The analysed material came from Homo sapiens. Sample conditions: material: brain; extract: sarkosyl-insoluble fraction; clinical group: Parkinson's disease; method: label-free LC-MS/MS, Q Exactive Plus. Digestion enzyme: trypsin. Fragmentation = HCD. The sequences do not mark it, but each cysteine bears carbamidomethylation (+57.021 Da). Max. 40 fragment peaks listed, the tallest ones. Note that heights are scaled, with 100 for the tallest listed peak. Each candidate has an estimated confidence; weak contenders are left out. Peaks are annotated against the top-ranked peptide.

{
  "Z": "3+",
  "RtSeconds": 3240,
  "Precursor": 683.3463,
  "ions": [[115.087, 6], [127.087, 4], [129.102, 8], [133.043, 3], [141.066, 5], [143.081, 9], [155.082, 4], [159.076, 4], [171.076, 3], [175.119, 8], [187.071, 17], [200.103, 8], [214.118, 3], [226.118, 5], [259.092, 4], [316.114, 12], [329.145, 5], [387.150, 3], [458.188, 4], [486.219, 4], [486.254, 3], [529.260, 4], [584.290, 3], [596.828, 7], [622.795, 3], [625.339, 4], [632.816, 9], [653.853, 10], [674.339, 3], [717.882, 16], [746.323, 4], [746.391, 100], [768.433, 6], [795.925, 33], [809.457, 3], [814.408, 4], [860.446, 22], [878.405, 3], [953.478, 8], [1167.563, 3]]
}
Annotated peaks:
m/z 175.12: y1 +R
m/z 768.43: y8
m/z 596.83: y13²⁺
m/z 625.34: y14²⁺ +G
m/z 653.85: y15²⁺ +G
m/z 717.88: y17²⁺ +AG
m/z 746.39: y18²⁺ +G
m/z 795.93: y19²⁺ +V
m/z 860.45: y20²⁺ +E
m/z 953.48: y22²⁺ +GE
m/z 143.08: b2 +AA
m/z 200.10: b3 +G
m/z 329.15: b4 +E
m/z 458.19: b5 +E
m/z 115.09: a2
m/z 127.09: int GP-CO
m/z 141.07: int GT-H2O
m/z 155.08: int GP
m/z 159.08: int GT
m/z 187.07: int GE
m/z 226.12: int PGA
m/z 259.09: int EE
m/z 316.11: int GEE
m/z 387.15: int AGEE
Call: AAGEEVGAGGGPGGGRPGAGTPLR [90%]
Calculated mass: 2047.0195 Da | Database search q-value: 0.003 | Protein match: Tumor protein p63-regulated gene 1-like protein (TPRG1L, Q5T0D9) | Location: 20-43 | Species: Homo sapiens | Observed mass: 2047.017 Da | Peptide ends: one end was not made by the enzyme | Order taken from the database: A8-G9, P12-R16, P17-L23